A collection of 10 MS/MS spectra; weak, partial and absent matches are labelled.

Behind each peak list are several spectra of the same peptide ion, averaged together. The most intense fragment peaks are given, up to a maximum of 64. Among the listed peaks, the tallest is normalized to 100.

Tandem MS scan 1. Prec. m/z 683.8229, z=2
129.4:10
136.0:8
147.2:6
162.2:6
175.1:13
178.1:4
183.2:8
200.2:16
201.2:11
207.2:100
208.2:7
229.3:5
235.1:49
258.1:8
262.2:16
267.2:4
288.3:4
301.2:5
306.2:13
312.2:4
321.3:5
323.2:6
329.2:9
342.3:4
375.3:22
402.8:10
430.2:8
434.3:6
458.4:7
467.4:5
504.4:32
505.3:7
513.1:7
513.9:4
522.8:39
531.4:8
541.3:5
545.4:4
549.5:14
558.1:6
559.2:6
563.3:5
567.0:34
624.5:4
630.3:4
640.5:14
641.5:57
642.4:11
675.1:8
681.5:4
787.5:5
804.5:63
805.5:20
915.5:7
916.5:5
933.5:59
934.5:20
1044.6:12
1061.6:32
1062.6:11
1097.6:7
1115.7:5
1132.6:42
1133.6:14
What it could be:
1. SFAQEYHEISR, 99%
Calculated monoisotopic mass: 1365.6313 Da | Intensity explained: 75%
Fragment matches: 207.2: a2; 804.5: y6; 933.5: y7; 641.5: y5; 235.1: b2; 1132.6: y9; 567.0: y9(2+); 1061.6: y8; 504.4: y4; 375.3: y3; 805.5: y6 13C; 934.5: y7 13C; 262.2: y2; 640.5: y10(2+); 1133.6: y9 13C; 175.1: y1; 306.2: b3; 1044.6: y8-NH3; 1062.6: y8 13C; 642.4: y5 13C; 402.8: y6(2+); 675.1: precursor-H2O(2+); 531.4: y8(2+); 505.3: y4 13C; 915.5: y7-H2O; 434.3: b4; 563.3: b5; 321.3: y5(2+); 1115.7: y9-NH3; 787.5: y6-NH3; 467.4: y7(2+); 288.3: b3-H2O; 545.4: b5-H2O

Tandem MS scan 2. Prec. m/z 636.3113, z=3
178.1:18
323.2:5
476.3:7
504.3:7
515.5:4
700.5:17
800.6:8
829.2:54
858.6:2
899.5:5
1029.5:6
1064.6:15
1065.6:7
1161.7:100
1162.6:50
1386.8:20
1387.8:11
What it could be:
1. SYGNVPQPHGAVYYAQR, 90%
Calculated monoisotopic mass: 1905.9122 Da | Intensity explained: 86%
Fragment matches: 1161.7: y10; 829.2: y15(2+); 1162.6: y10 13C; 1386.8: y12; 700.5: y5; 1064.6: y9; 1387.8: y12 13C; 800.6: y14(2+); 504.3: b5-NH3; 1065.6: y9 13C

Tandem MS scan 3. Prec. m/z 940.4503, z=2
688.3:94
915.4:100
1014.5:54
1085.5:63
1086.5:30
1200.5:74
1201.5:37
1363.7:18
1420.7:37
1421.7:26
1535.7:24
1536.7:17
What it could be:
1. TAATDGYDAVQVGYHGVR, 90%
Calculated monoisotopic mass: 1878.8860 Da | Intensity explained: 100%
Fragment matches: 915.4: y8; 688.3: y6; 1200.5: y11; 1085.5: y10; 1014.5: y9; 1420.7: y13; 1201.5: y11 13C; 1086.5: y10 13C; 1421.7: y13 13C; 1535.7: y14; 1363.7: y12; 1536.7: y14 13C

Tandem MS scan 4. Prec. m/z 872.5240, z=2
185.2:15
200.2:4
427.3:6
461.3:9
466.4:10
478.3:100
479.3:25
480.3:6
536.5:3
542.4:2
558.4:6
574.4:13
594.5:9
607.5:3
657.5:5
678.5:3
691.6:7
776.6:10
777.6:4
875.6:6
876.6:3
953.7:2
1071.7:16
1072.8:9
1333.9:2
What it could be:
1. VLVVDFPVVVAKPPPPA, 90%
Calculated monoisotopic mass: 1743.0335 Da | Intensity explained: 73%
Fragment matches: 478.3: y5; 479.3: y5 13C; 1071.7: y11; 185.2: a2; 776.6: y8; 1072.8: y11 13C; 461.3: y5-NH3; 875.6: y9; 777.6: y8 13C; 876.6: y9 13C; 536.5: y11(2+); 1333.9: y13

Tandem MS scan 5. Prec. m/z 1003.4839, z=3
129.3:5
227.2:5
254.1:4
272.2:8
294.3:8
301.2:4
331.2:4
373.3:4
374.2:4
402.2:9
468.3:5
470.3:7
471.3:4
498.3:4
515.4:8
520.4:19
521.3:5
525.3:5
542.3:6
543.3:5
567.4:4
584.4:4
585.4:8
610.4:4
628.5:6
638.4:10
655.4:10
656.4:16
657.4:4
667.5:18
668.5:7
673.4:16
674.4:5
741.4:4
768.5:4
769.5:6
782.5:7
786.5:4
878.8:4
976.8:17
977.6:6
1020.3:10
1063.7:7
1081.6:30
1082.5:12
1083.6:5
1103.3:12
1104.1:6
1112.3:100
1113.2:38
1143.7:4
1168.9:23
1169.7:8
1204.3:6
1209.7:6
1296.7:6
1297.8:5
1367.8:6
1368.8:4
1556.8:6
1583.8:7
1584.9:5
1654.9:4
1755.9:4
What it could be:
1. SAITDNALPSSPVTASEASKPSDDFPEFK, 99%
Calculated monoisotopic mass: 3007.4298 Da | Intensity explained: 71%
Fragment matches: 1112.3: y21(2+); 1081.6: y9; 1168.9: y22(2+); 520.4: y4; 667.5: y5; 976.8: y18(2+); 673.4: b7; 656.4: b7-NH3; 1082.5: y9 13C; 1103.3: y21-H2O(2+); 655.4: b7-H2O; 1020.3: y19(2+); 585.4: b6-NH3; 294.3: y2; 272.2: b3; 1583.8: y14; 470.3: b5-H2O; 668.5: y5 13C; 1063.7: y20(2+); 782.5: y6; 1296.7: y11; 1367.8: y12; 1209.7: y10; 1204.3: y23(2+); 769.5: b8-NH3; 521.3: y4 13C; 1584.9: y14 13C; 674.4: b7 13C; 1297.8: y11 13C; 657.4: b7-NH3 13C; 1654.9: y15; 786.5: b8; 1368.8: y12 13C; 584.4: b6-H2O; 1755.9: y16; 768.5: b8-H2O; 373.3: b4

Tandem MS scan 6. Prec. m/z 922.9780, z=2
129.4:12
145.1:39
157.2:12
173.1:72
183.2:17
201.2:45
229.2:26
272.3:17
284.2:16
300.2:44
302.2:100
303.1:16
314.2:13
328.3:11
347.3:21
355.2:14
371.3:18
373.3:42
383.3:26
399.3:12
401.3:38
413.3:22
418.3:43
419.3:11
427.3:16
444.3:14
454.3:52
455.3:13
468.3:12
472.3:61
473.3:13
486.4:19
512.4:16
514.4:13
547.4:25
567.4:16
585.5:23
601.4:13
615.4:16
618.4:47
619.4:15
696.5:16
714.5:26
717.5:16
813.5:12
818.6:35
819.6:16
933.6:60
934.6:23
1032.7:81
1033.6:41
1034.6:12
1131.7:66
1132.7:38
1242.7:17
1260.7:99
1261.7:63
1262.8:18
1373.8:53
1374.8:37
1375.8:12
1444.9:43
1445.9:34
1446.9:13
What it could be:
1. TAEVAIEVVDTVAEAAEK, 99%
Calculated monoisotopic mass: 1843.9415 Da | Intensity explained: 75%
Fragment matches: 302.2: b3; 1260.7: y12; 1032.7: y10; 173.1: b2; 1131.7: y11; 1261.7: y12 13C; 472.3: b5; 933.6: y9; 1373.8: y13; 454.3: b5-H2O; 618.4: y6; 1444.9: y14; 418.3: y4; 1033.6: y10 13C; 145.1: a2; 401.3: b4; 1132.7: y11 13C; 1374.8: y13 13C; 818.6: y8; 1445.9: y14 13C; 383.3: b4-H2O; 714.5: b7; 547.4: y5; 585.5: b6; 934.6: y9 13C; 347.3: y3; 1242.7: y12-H2O; 819.6: y8 13C; 717.5: y7; 567.4: b6-H2O; 284.2: b3-H2O; 696.5: b7-H2O; 619.4: y6 13C; 444.3: a5; 473.3: b5 13C; 455.3: b5-H2O 13C; 601.4: y6-NH3; 813.5: b8; 419.3: y4 13C

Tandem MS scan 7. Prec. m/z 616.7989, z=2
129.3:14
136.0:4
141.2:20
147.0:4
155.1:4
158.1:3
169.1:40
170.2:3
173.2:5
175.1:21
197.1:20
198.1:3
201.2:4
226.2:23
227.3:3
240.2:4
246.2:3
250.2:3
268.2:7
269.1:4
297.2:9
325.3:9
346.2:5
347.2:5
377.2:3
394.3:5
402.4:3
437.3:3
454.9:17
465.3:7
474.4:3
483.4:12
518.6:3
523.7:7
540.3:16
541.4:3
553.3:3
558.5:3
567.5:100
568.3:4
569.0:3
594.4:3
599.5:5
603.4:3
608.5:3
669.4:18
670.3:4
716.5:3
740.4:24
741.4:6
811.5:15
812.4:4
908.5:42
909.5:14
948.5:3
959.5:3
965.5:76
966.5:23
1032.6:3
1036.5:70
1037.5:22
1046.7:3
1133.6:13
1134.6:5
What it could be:
1. VPAGPAAEYSDR, 99%
Calculated monoisotopic mass: 1231.5833 Da | Intensity explained: 78%
Fragment matches: 567.5: y11(2+); 965.5: y9; 1036.5: y10; 908.5: y8; 169.1: a2; 740.4: y6; 966.5: y9 13C; 1037.5: y10 13C; 175.1: y1; 197.1: b2; 669.4: y5; 454.9: y8(2+); 540.3: y4; 811.5: y7; 909.5: y8 13C; 1133.6: y11; 483.4: y9(2+); 325.3: b4; 297.2: a4; 268.2: b3; 741.4: y6 13C; 394.3: a5; 1134.6: y11 13C; 812.4: y7 13C; 670.3: y5 13C; 240.2: a3; 377.2: y3; 541.4: y4 13C; 250.2: b3-H2O; 948.5: y9-NH3

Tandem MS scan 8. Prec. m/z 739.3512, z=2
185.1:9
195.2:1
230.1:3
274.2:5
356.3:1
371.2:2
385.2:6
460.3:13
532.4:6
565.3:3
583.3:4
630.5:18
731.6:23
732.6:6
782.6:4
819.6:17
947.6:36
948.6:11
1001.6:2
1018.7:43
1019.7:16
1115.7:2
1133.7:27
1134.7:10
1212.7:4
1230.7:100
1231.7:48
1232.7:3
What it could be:
1. SC[Carbamidomethyl]PDAESTVASVVR, 99%
Calculated monoisotopic mass: 1476.6879 Da | Intensity explained: 87%
Fragment matches: 1230.7: y12; 1231.7: y12 13C; 1018.7: y10; 947.6: y9; 1133.7: y11; 731.6: y7; 630.5: y6; 1019.7: y10 13C; 460.3: b4 or y4; 948.6: y9 13C; 1134.7: y11 13C; 732.6: y7 13C; 274.2: y2; 1212.7: y12-H2O; 230.1: b2-H2O; 1115.7: y11-H2O; 1001.6: y10-NH3; 356.3: y3-NH3

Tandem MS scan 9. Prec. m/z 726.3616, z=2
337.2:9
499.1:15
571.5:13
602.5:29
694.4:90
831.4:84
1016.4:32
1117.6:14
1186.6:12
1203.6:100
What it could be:
1. TM[Oxidation]STALESTRPGGK, 60%
Fragment matches: 1203.6: y12; 831.4: y8; 602.5: y12(2+); 1186.6: y12-NH3

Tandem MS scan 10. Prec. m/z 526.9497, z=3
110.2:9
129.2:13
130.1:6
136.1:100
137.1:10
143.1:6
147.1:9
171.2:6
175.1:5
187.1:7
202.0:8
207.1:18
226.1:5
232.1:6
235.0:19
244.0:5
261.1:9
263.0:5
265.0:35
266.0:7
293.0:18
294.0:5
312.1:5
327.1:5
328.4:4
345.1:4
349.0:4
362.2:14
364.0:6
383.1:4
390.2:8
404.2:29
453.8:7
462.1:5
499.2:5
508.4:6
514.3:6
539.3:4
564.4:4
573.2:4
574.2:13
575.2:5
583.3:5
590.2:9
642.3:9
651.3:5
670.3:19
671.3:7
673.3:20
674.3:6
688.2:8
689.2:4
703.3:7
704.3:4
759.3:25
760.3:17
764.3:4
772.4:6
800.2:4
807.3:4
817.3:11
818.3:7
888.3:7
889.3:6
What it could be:
1. RLEN[Deamidated]GVHVVSGTPGR, 99%
Calculated monoisotopic mass: 1577.8274 Da | Intensity explained: 24%
Fragment matches: 404.2: b7(2+); 673.3: y7; 670.3: b6; 574.2: y6; 129.2: a1; 110.2: imm(H); 642.3: a6; 453.8: b8(2+); 671.3: b6 13C; 232.1: y2; 772.4: y8; 514.3: b4; 175.1: y1; 312.1: y3-NH3; 807.3: b7

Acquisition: The sample originates from Zea mays. How were the ions fragmented? By HCD. MS2 resolution: low (0.5 m/z tolerance).